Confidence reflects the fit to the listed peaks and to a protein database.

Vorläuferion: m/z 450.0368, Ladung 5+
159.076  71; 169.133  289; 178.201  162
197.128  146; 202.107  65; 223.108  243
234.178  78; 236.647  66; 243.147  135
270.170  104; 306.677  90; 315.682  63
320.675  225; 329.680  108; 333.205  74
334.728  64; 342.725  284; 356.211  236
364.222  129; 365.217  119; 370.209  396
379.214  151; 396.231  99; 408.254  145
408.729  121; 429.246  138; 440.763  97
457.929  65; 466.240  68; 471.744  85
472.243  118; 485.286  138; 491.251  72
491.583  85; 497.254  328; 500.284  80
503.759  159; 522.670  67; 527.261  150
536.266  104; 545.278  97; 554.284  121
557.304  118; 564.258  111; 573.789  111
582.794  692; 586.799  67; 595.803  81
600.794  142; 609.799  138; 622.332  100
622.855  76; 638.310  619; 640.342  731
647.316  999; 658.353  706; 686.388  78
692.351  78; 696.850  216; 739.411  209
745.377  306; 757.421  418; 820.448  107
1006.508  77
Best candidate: AGKTAAGTVPVEGTGEKKHGFFG 0.99
PTMs: none | Precursor error: -0.7 ppm | Intensity explained: 69% | Cleavages seen: 14 of 22 | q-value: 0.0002 | Protein match: Dehydrin (LOC112290692, A0A7I4AP25) | Residues: 127-149 | Protein's organism: Physcomitrium patens | Neutral mass: 2245.148 Da | Order not fixed by the main ion series: A1-A5, G15-E16, H19-F21, F22-G23
Peak labels: 223.108: y2, 564.258: y5, 692.351: y6, 820.448: y7, 1006.508: y9, 503.759: y9^2, 554.284: y10^2, 582.794: y11^2, 647.316: y12^2, 696.850: y13^2, 745.377: y14^2, 497.254: y14^3, 429.246: b5, 500.284: b6, 557.304: b7, 658.353: b8, 329.680: b8^2, 757.421: b9, 379.214: b9^2, 466.240: y8-H2O^2, 545.278: y10-H2O^2, 573.789: y11-H2O^2, 638.310: y12-H2O^2, 640.342: b8-H2O, 320.675: b8-H2O^2, 739.411: b9-H2O, 370.209: b9-H2O^2, 159.076: GT internal, 169.133: VP-CO internal, 197.128: VP internal

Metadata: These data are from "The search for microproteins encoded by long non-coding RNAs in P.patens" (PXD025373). The analysed material came from Physcomitrium patens. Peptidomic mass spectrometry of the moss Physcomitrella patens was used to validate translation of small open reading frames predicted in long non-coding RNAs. Conditions of this sample: material: gametophore; extract: endogenous peptides. Protease: none. Instrument: Q Exactive HF (fragmentation by HCD).